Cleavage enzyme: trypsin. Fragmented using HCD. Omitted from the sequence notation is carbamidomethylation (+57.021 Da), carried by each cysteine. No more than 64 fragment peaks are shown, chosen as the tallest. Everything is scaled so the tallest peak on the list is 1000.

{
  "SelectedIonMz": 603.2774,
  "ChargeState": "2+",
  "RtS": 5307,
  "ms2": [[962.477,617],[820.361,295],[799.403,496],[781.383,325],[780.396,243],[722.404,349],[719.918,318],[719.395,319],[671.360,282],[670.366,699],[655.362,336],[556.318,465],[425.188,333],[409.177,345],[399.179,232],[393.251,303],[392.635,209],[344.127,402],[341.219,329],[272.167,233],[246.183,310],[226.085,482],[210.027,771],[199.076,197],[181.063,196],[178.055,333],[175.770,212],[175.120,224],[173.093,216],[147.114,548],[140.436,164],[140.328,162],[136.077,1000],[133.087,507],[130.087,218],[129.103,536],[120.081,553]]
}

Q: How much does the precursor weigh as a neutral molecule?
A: 1204.540 Da, obtained as 2 × (m/z − 1.00728).

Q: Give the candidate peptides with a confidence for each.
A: ENYENYFVK
Match confidence: 99%

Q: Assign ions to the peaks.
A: 120.08 (imm(F)), 129.10 (y(1)-H2O+), 130.09 (y(1)-NH3+), 136.08 (imm(Y)), 147.11 (y(1)+), 226.09 (b(2)-H2O+), 246.18 (y(2)+), 393.25 (y(3)+), 425.19 (int. NYF), 556.32 (y(4)+), 670.37 (y(5)+), 799.40 (y(6)+), 962.48 (y(7)+)

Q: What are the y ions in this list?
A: y1, y2, y3, y4, y5, y6 and y7.